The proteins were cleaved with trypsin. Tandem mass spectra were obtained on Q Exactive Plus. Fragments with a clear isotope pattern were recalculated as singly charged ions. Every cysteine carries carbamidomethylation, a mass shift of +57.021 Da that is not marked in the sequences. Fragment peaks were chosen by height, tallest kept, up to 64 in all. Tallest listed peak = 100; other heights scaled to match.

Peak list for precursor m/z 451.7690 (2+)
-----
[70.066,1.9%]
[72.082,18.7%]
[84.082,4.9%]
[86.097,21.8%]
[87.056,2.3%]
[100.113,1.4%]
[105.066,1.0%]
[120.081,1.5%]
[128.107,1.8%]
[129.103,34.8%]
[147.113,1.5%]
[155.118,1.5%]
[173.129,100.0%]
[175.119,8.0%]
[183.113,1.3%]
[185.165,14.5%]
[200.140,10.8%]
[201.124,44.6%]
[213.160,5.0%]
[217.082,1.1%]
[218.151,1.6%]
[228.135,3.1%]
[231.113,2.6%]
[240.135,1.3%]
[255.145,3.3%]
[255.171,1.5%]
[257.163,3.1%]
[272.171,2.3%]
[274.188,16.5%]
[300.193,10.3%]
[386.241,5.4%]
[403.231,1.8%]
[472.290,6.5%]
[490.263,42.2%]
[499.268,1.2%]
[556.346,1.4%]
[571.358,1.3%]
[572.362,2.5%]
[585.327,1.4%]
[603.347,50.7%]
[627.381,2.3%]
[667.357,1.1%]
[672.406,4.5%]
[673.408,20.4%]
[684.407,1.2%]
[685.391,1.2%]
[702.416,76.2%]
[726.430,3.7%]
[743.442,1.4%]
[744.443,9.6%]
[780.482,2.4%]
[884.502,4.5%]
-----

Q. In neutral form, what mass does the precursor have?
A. Subtract 1.00728 from the m/z and multiply the result by 2: 901.523 Da.

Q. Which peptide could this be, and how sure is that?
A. {"SIVISEVR": "99%"}

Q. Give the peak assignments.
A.
- a2, 173.13
- y6, 702.42
- y5, 603.35
- b2, 201.12
- y4, 490.26
- L/I immonium, 86.10
- V immonium, 72.08
- y2, 274.19
- IV-CO internal, 185.17
- b3, 300.19
- y1, 175.12
- IV internal, 213.16
- y2-NH3, 257.16
- y3, 403.23
- b2-H2O, 183.11
- y6-H2O, 684.41
- y6-NH3, 685.39
- SE internal, 217.08

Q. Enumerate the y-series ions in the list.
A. y1, y2, y3, y4, y5 and y6.

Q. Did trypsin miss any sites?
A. There are none.